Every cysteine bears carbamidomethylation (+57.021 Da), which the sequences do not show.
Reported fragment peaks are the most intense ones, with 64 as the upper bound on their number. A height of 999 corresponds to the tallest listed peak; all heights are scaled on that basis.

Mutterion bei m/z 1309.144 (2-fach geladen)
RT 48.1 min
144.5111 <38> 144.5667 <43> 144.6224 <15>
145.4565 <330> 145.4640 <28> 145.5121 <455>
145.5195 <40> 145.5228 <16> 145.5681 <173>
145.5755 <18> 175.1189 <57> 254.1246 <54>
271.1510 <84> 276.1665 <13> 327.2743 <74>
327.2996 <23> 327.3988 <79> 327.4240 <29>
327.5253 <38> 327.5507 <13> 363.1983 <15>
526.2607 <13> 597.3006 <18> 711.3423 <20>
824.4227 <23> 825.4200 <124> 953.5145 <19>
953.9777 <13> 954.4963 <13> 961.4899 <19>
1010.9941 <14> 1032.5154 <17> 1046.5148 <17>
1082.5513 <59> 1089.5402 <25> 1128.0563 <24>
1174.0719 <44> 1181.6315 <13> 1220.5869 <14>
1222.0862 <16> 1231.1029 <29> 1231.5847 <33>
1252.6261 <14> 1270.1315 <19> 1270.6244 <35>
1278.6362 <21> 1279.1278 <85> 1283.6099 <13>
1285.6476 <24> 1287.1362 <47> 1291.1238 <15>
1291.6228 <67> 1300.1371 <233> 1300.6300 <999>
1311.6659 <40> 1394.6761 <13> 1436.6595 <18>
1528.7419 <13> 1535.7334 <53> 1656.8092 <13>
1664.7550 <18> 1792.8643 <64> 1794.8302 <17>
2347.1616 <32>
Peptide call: NRPGSALEKEVESMGAHLNAYSTR, probability 0.99
Modifications: none | Molecular formula: C109H177N35O38S | Calculated mass: 2616.2714 Da | Bond coverage: 16 of 23 | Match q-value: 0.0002 | Protein: Cytochrome b-c1 complex subunit 1, mitochondrial (UQCRC1, P31930) | Position in protein: 103-126 | Precursor neutral mass: 2616.273 Da | Order not shown by the fragments: N1-R2, P3-E8, E12-S13
Identified fragments:
- precursor-17^2, 1300.6300
- precursor-18^2, 1300.1371
- b8, 825.4200
- b2, 271.1510
- y16, 1792.8643
- b10, 1082.5513
- y1, 175.1189
- b2-17, 254.1246
- y14, 1535.7334
- y22^2, 1174.0719
- y22, 2347.1616
- y10, 1089.5402
- b21^2, 1128.0563
- y7, 824.4227
- y6, 711.3423
- y8, 961.4899
- b9, 953.5145
- y5, 597.3006
- y15, 1664.7550
- y13, 1436.6595
- y9, 1032.5154
- b20^2, 1046.5148
- b23^2, 1222.0862
- y3, 363.1983
- b19^2, 1010.9941
- y11, 1220.5869
- b18^2, 953.9777
- y2, 276.1665
- y4, 526.2607
- b16, 1656.8092
- b14, 1528.7419
- b11, 1181.6315

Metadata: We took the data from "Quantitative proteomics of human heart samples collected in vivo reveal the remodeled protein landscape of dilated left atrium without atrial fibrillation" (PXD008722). Source organism: Homo sapiens. The sample: material: right atrium biopsy; clinical group: mitral valve regurgitation; fraction: 1. The protein sample was treated with trypsin for digestion. The instrument in this experiment was Q Exactive; ions were fragmented by HCD.